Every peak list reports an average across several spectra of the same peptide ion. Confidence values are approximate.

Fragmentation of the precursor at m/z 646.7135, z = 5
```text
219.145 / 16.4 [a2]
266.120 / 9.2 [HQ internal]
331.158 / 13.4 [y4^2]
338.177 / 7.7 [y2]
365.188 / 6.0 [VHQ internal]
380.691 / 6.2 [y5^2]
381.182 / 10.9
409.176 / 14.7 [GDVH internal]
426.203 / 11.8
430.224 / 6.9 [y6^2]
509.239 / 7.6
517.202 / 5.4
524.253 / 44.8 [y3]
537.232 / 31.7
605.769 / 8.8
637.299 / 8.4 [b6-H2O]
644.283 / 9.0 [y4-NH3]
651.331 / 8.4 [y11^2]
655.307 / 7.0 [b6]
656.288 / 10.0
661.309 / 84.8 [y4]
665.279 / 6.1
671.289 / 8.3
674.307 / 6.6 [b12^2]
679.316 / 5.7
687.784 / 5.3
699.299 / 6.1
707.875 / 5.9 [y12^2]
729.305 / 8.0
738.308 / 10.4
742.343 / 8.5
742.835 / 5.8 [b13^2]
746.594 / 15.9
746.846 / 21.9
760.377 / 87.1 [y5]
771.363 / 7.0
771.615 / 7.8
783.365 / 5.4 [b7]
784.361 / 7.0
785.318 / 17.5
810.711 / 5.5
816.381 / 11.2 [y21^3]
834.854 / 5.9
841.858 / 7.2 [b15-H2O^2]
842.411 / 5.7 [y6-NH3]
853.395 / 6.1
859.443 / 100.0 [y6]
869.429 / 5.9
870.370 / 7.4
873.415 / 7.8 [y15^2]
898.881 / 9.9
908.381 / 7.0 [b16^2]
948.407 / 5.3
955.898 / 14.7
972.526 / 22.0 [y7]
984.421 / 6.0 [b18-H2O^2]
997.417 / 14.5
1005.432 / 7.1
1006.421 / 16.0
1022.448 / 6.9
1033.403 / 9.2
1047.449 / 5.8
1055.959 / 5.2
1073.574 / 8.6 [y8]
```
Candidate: FVGDVHQPLHC(+57.02)GHTDDLGGNTIVVHWYR, 0.90
Elemental formula: C144H209N43O41S | Calculated mass: 3228.5312 Da | Bond coverage: 13 of 27 | Order not fixed by the main ion series: F1-H6, P8-G12, T14-D16, G18-N20, Y27-R28

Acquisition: organism=Zea mays. Peptides were fragmented with CID.